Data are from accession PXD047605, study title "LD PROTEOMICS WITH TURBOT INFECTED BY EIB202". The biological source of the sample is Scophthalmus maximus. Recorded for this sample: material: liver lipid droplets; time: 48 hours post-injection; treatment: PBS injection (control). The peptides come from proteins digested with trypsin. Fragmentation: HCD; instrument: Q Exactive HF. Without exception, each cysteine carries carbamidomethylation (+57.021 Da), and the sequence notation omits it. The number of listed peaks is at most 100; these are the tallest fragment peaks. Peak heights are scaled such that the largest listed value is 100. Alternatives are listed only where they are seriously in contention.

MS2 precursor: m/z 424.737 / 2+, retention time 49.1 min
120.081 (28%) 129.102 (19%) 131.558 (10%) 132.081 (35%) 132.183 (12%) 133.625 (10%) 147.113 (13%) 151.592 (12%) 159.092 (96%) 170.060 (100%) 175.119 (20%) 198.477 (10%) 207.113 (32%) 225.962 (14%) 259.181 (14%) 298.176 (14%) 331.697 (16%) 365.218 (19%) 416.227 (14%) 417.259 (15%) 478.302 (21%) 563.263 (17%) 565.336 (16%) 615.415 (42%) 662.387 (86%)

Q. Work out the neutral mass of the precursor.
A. Taking the proton mass 1.00728 off the m/z and then multiplying by 2 gives 847.459 Da.

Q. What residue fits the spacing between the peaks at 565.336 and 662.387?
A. The gap is 97.051, which matches proline (P), residue mass 97.053.

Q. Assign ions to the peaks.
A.
imm(F): 120.081
y1-H2O: 129.102
y1: 147.113
imm(W): 159.092
internal PSL: 298.176
y6^2: 331.697
y3: 365.218
p-NH3^2: 416.227
y4: 478.302
y5: 565.336
y6: 662.387

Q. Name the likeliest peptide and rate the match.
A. WPSLFAK
Assignment confidence: firm, 99%
Close rivals: none

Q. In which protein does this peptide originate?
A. Large ribosomal subunit protein P1 (F2P81_023319, A0A2U9CY05), residues 43 to 49; the same sequence is also encoded elsewhere (other genes: 1).

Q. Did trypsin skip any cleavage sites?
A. The peptide contains none.

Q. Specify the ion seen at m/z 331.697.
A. m/z 331.697 is y6^2: the last 6 residues (PSLFAK), charge 2+.